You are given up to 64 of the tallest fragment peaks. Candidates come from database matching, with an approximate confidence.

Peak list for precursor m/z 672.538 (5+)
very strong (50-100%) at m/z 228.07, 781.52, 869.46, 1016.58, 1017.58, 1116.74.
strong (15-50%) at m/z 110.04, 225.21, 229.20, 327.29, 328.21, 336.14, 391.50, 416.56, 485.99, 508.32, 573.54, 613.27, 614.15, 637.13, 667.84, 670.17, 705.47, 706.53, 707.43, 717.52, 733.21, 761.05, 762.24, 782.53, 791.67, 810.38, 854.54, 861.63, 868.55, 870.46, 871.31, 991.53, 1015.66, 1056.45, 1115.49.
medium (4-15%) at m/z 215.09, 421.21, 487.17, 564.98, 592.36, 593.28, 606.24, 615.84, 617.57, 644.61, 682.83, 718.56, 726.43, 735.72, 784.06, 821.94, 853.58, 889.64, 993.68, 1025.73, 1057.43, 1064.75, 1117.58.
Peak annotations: y5 at 613.27; y7 at 781.52; y7^2 at 391.50; y9 at 991.53; y14^2 at 761.05; y17^2 at 889.64; b2 at 225.21; b4 at 421.21; b11^2 at 573.54; b15^2 at 791.67; b13^2 or y20^3 at 705.47; y7 13C at 782.53
Proposed sequence: HSPVPKDPSTVTYGDASVGVVHHPLPAAGM[+15.9949]YR
Confidence: 0.90
PTMs: oxidation on M30; Formula: C149H228N42O45S; Explained intensity: 20%; Bond coverage: 8 of 31; Observed mass: 3357.654 Da

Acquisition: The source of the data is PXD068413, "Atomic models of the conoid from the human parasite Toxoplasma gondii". Origin (species): Toxoplasma gondii. The digest was prepared with trypsin. Mass spectrometer used: Orbitrap Eclipse. Fragment m/z values are accurate only to about 0.5.